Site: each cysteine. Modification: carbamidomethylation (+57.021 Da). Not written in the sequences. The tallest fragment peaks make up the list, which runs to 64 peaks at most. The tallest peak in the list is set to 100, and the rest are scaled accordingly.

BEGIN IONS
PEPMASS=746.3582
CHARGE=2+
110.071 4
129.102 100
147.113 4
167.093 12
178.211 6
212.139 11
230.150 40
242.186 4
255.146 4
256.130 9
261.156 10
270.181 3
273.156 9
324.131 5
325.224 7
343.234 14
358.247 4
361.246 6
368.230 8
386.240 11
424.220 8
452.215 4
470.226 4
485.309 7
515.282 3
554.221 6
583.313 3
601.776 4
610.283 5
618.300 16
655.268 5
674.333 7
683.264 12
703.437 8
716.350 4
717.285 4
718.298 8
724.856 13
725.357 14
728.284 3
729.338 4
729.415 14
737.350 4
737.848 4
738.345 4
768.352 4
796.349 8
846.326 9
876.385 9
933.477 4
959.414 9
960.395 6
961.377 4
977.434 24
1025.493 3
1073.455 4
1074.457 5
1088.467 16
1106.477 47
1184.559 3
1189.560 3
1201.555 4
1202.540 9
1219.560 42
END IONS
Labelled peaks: no ion series assigned
Proposed sequence: no reliable match
Observed mass: 1490.702 Da

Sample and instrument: The sample is from Borreliella burgdorferi. Proteome resource for common Borrelia burgdorferi isolates, built from total proteome, secretome and membrane proteome datasets of laboratory and infective isolates grown under different conditions. These runs cover B31 in stationary phase, surface-biotinylated membrane proteome of B31-5A4, and a high pH fractionated total proteome of B31-5A4. Sample conditions: run type: fraction series; strain: B31-5A4; extract: total proteome, high pH reversed-phase fractionation; fraction: fraction 6.